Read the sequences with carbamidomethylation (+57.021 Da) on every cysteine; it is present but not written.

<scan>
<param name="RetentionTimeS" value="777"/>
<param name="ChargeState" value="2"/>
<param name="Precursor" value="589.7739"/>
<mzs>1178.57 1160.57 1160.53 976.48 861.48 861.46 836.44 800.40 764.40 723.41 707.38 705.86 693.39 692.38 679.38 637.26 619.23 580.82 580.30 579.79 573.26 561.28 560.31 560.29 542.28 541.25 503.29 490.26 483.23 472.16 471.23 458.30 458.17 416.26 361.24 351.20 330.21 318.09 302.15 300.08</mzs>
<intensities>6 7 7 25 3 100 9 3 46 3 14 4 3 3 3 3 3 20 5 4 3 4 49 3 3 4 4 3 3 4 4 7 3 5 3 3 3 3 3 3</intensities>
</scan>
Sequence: DSDPGFGSLQR, probability 0.99
Mods: none; Elemental formula: C49H75N15O19; Precursor error: -2.6 ppm; Intensity explained: 67%; Bond coverage: 7 of 10; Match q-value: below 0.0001; Source protein: Origin recognition complex subunit 4 (ORC4, P54791); Taxon: Saccharomyces cerevisiae; Precursor neutral mass: 1177.533 Da
Ions assigned: 416.26 y3 | 503.29 y4 | 560.31 y5 | 707.38 y6 | 764.40 y7 | 861.46 y8 | 976.48 y9 | 318.09 b3 | 472.16 b5 | 619.23 b6 | 300.08 b3-H2O | 302.15 internal PGF

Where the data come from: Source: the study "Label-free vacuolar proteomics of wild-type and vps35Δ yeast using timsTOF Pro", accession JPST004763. Material from Saccharomyces cerevisiae was analysed. Conditions of this sample: strain: BY4741; material: isolated vacuoles; genotype: vps35 deletion; time: stationary phase. Peptides were generated by digestion with trypsin. Data were collected on timsTOF Pro.